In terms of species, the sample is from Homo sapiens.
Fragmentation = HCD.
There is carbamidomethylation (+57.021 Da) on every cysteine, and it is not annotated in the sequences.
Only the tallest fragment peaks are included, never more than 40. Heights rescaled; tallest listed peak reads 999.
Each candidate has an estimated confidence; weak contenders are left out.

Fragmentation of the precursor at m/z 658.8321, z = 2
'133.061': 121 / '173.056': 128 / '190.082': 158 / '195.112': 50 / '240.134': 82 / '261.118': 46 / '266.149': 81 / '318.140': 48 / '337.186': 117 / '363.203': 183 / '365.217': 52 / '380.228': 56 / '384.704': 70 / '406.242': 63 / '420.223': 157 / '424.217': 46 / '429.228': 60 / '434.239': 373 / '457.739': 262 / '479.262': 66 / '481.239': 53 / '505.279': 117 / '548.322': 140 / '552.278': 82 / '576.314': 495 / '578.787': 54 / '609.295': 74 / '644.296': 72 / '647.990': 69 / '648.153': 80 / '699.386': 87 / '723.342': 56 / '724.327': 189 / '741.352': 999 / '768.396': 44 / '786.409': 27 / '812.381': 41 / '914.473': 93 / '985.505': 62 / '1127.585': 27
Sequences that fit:
* AAPPPAAPPASAGAGN [99%]
Chemical formula: C57H89N17O19 | Calculated monoisotopic mass: 1315.6521 Da | Cleavages seen: 10 of 15 | Protein match: AP-2 complex subunit alpha-1 (AP2A1, O95782) | Taxon: Homo sapiens | Measured neutral mass: 1315.650 Da
Interpreted peaks: 133.061 y1, 173.056 y2-NH3, 190.082 y2, 195.112 internal-PP, 240.134 b3, 261.118 y3, 266.149 internal-APP, 318.140 y4, 337.186 b4, 363.203 internal-APPP, 406.242 a5, 424.217 internal-PPASA, 434.239 b5, 481.239 internal-PPASAG, 505.279 b6, 548.322 a7, 576.314 b7, 644.296 y8, 723.342 y9-H2O, 724.327 y9-NH3, 741.352 y9, 812.381 y10, 1127.585 b14